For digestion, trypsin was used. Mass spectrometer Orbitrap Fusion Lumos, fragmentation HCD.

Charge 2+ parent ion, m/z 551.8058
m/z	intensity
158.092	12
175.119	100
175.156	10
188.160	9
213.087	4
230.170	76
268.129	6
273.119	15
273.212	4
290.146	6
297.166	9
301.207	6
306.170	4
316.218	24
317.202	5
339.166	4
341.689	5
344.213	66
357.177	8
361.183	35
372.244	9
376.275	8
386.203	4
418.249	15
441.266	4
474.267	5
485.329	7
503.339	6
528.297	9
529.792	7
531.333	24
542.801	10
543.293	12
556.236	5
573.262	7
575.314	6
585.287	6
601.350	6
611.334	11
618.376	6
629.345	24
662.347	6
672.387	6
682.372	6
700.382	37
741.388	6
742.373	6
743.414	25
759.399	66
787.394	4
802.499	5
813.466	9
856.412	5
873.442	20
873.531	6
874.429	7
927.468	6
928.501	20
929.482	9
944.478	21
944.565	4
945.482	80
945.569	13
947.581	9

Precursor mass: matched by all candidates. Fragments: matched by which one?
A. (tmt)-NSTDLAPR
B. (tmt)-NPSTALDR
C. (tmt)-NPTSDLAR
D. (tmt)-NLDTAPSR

Answer: B, (tmt)-NPSTALDR. Match counts for b and y ions: 4 for A, 13 for B, 8 for C and 4 for D.

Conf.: firm
Peak labels:
- y1-NH3, 158.092
- y1, 175.119
- whole tag, 230.170
- y2-NH3, 273.119
- y2, 290.146
- a1, 316.218
- b1, 344.213
- int. PSTA, 357.177
- y3-NH3, 386.203
- b2, 441.266
- y4, 474.267
- b3, 528.297
- prec-H2O++, 542.801
- prec-NH3++, 543.293
- y5, 575.314
- int. PSTALD, 585.287
- a4, 601.350
- b4-H2O, 611.334
- b4, 629.345
- y6, 662.347
- a5, 672.387
- b5-H2O, 682.372
- b5, 700.382
- y7-H2O, 741.388
- y7-NH3, 742.373
- y7, 759.399
- b6, 813.466
- b7, 928.501
Likely also present: (tmt)-STLPDADR/2 at m/z 552.30, with y3 361.183, b2 418.249, b3 531.333, y5 573.262, b5 743.414, y7 787.394, b7 929.482